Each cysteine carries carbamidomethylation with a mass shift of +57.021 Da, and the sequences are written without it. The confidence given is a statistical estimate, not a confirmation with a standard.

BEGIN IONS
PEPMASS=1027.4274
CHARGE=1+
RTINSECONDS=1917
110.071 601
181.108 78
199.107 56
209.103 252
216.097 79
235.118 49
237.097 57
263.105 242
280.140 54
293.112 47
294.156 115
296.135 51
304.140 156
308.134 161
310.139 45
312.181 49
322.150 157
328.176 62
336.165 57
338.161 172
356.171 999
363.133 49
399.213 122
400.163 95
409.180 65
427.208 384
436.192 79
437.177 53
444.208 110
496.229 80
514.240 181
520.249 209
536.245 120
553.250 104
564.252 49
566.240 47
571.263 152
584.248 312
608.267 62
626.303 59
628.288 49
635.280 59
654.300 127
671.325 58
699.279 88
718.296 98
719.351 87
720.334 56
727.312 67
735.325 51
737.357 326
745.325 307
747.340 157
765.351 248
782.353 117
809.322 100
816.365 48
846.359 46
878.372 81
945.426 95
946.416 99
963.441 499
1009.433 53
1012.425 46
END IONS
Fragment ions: 310.14 is y2, 809.32 is y7, 356.17 is b3, 427.21 is b4, 514.24 is b5, 571.26 is b6, 718.30 is b7, 846.36 is b8, 608.27 is y6-CH4SO, 745.33 is y7-CH4SO, 816.37 is y8-CH4SO, 496.23 is b5-H2O, 553.25 is b6-H2O, 654.30 is b7-CH4SO, 782.35 is b8-CH4SO, 328.18 is a3, 399.21 is a4, 280.14 is internal AHA, 296.14 is internal HAS, 363.13 is internal ASGM[Oxidation], 110.07 is imm(H)
Best match: FAHASGM[Oxidation]QY (prob. 99%)
Modifications: oxidation on M7; Chemical formula: C45H62N12O14S; Calculated monoisotopic mass: 1026.4229 Da; Error: -2.7 ppm; Backbone bonds with an ion: 7 of 8; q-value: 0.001; Neutral mass: 1026.420 Da
Probable second peptide in the scan: NTIDPSHPM[Oxidation] (1+), giving 216.10 is b2, 263.11 is y2, 400.16 is y3, 444.21 is b4, 584.25 is y5, 628.29 is b6, 699.28 is y6, 765.35 is b7

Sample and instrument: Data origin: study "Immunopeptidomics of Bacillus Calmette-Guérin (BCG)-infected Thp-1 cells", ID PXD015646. Conditions of this sample: organism: Homo sapiens infected with Mycobacterium bovis BCG; strain: THP-1; material: macrophage-like cells (PMA-differentiated); treatment: infection with BCG-GFP; extract: HLA class I-bound peptides (W6/32 immunoprecipitation); fraction: pooled even HPLC fractions. Measurement was carried out with no protease digestion. Data were collected on Orbitrap Fusion Lumos.